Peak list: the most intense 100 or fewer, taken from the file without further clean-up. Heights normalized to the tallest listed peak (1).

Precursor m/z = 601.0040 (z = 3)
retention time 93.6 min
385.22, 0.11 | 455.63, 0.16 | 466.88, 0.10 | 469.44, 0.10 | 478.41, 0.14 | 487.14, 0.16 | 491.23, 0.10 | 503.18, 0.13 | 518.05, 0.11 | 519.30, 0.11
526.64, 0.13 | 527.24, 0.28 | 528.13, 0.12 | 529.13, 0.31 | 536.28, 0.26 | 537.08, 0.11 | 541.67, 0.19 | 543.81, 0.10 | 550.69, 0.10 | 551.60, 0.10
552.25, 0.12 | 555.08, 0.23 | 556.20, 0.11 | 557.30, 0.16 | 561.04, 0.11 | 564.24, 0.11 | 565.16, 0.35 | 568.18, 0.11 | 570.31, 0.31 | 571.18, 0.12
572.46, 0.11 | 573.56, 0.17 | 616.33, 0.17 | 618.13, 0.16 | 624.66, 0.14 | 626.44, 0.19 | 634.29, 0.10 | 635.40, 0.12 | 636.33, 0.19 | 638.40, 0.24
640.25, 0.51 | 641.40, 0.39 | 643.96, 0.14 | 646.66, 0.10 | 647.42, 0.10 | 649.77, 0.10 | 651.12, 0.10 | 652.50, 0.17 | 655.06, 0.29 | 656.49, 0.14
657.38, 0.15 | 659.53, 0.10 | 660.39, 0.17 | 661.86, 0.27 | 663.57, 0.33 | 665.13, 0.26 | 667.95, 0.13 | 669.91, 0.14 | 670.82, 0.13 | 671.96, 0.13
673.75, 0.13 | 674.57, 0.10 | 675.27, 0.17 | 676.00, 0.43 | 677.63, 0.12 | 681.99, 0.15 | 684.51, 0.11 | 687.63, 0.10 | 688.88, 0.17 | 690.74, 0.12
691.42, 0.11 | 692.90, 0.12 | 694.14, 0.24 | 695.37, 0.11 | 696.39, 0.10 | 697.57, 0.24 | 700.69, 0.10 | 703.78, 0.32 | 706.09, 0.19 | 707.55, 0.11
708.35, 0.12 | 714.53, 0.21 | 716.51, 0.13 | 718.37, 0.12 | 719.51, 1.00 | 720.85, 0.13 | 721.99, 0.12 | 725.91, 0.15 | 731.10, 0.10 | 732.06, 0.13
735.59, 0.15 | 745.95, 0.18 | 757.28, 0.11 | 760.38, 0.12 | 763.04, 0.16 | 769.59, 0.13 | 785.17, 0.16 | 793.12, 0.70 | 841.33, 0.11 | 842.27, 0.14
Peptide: DTFSALGQLVKAPQVAR
Probability: 99%
Alternatives: -
Modifications: none; Chemical formula: C80H133N23O24; Calculated mass: 1799.9894 Da; Precursor mass error: +0.4 ppm; Protein: Spliceosome-associated protein 49 (sap49, O14102); Residues: 117-133; Organism: Schizosaccharomyces pombe; Observed mass: 1799.990 Da; Order not shown by the fragments: D1-T2, G7-A12, P13-R17
Interpreted peaks:
529.13 y15+++
570.31 y5
571.18 y5 iso1
635.40 b6
640.25 y12++
676.00 y13++
719.51 y14++
769.59 y7 or b15-H2O++
793.12 y15++

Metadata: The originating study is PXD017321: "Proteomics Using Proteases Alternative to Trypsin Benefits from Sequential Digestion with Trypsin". Organism of origin: Schizosaccharomyces pombe OY26. Sample conditions: strain: oy26; material: whole cell lysate; extract: in-gel digest with AspN. Digestion of the proteins employed Asp-N. Instrument: LTQ Orbitrap Elite; fragmentation: CID. Fragments were measured at unit resolution, so match them within 0.5 m/z.